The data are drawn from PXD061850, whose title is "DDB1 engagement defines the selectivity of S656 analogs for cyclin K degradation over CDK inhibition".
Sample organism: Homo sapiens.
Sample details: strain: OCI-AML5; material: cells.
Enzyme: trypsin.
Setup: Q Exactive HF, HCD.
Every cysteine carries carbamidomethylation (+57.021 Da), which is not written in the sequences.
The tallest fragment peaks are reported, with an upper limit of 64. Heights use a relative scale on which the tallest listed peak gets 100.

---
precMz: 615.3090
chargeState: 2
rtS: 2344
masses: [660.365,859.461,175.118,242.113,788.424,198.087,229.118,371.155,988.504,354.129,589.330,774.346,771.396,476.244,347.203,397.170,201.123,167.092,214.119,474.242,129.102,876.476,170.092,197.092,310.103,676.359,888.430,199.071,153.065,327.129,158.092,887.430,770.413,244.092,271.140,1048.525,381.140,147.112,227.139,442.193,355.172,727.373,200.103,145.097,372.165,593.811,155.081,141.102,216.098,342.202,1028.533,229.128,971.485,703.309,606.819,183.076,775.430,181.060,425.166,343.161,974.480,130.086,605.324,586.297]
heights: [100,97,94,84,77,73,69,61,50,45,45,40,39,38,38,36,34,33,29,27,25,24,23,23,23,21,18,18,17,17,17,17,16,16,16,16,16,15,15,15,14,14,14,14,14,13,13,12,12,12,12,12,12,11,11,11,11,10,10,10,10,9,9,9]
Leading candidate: [+26.0157]-TNEAQAIETAR
Est. probability: 0.80
Alternative assignments: none
Observed mass: 1228.603 Da
Fragment assignments: 158.092 (y1-NH3) | 175.118 (y1) | 200.103 (internal-AQ) | 214.119 (a2) | 216.098 (internal-NE-CO) | 229.128 (y2-NH3) | 242.113 (b2) | 244.092 (internal-NE) | 271.140 (internal-AQA) | 343.161 (a3) | 347.203 (y3) | 354.129 (b3-NH3) | 371.155 (b3) | 425.166 (b4-NH3) | 442.193 (b4) | 476.244 (y4) | 589.330 (y5) | 660.365 (y6) | 770.413 (y7-H2O) | 771.396 (y7-NH3) | 788.424 (y7) | 859.461 (y8) | 971.485 (y9-NH3) | 988.504 (y9)